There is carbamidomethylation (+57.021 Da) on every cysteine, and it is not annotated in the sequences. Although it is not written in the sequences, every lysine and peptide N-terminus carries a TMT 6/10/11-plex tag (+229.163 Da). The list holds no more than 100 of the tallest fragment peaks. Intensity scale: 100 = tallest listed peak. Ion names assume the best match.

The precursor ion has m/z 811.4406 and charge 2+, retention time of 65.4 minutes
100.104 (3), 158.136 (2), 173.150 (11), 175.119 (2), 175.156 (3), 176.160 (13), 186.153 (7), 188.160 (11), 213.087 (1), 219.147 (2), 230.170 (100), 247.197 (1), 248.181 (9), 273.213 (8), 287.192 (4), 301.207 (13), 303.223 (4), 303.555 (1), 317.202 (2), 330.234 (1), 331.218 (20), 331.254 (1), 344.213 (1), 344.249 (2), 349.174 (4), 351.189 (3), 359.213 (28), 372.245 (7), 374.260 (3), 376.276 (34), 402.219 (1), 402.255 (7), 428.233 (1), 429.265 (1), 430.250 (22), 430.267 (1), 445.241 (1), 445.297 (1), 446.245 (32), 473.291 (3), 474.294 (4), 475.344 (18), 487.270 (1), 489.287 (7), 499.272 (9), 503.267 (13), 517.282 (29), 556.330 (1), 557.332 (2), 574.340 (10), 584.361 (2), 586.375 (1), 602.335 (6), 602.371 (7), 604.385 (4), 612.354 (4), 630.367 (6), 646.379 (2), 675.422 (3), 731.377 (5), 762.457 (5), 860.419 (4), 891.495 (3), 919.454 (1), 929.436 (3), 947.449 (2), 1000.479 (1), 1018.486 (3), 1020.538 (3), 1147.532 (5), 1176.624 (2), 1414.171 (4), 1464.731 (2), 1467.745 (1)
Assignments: 376.276 [y1 +K], 475.344 [y2 +V], 604.385 [y3 +E], 675.422 [y4 +A], 762.457 [y5 +S], 891.495 [y6 +E], 1020.538 [y7 +E], 1176.624 [y9 +GV], 331.218 [b1 +T], 446.245 [b2 +D], 503.267 [b3 +G], 602.335 [b4 +V], 731.377 [b5 +E], 860.419 [b6 +E], 947.449 [b7 +S], 1018.486 [b8 +A], 1147.532 [b9 +E], 586.375 [y3-H2O], 428.233 [b2-H2O], 929.436 [b7-H2O], 1000.479 [b8-H2O], 303.223 [a1], 574.340 [a4], 919.454 [a7], 230.170 [tag ion]
Rank 1: TDGVEESAEVK
Posterior probability: 99%
Mods: only the fixed ones
Formula: C63[13C]8H118N14[15N]2O26
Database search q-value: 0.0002

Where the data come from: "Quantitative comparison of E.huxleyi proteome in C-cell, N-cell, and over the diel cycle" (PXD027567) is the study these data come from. Sample origin: Emiliania huxleyi. Protease: trypsin. Recorded with HCD fragmentation (instrument: Q Exactive HF).